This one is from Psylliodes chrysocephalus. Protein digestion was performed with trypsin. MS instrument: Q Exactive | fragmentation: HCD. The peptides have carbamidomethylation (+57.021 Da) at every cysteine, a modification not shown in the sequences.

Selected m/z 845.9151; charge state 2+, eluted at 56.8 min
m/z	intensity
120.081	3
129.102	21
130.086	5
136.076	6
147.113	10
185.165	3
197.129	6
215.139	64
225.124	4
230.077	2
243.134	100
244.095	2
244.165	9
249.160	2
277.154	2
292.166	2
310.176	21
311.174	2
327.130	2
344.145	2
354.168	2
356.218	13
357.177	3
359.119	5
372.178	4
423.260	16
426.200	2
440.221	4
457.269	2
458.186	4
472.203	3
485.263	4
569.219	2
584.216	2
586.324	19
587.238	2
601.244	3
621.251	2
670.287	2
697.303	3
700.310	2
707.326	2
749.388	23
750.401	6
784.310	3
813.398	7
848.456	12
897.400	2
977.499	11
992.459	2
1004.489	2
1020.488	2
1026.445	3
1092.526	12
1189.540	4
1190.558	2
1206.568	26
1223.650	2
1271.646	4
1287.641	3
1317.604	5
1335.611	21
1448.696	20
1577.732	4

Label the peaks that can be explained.
147.113,y1
310.176,y2
423.260,y3
586.324,y4
749.388,y5
848.456,y6
977.499,y7
1092.526,y8
1206.568,y9
1335.611,y10
1448.696,y11
1577.732,y12
243.134,b2
356.218,b3
485.263,b4
129.102,y1-18
130.086,y1-17
292.166,y2-18
1189.540,y9-17
1317.604,y10-18
225.124,b2-18
697.303,b6-17
215.139,a2
457.269,a4
230.077,internal ND
244.095,internal EN
249.160,internal YL-28
277.154,internal YL
344.145,internal DEV
354.168,internal ELE-18
357.177,internal LEN
359.119,internal END
372.178,internal ELE
426.200,internal VYY
440.221,internal YYL
458.186,internal NDEV
472.203,internal LEND
136.076,imm. Y

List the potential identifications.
{"IELENDEVYYLYK": "99%"}

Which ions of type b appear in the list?
b2, b3 and b4.

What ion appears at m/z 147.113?
That peak, m/z 147.113, is y1: the last residue (K), charge 1+.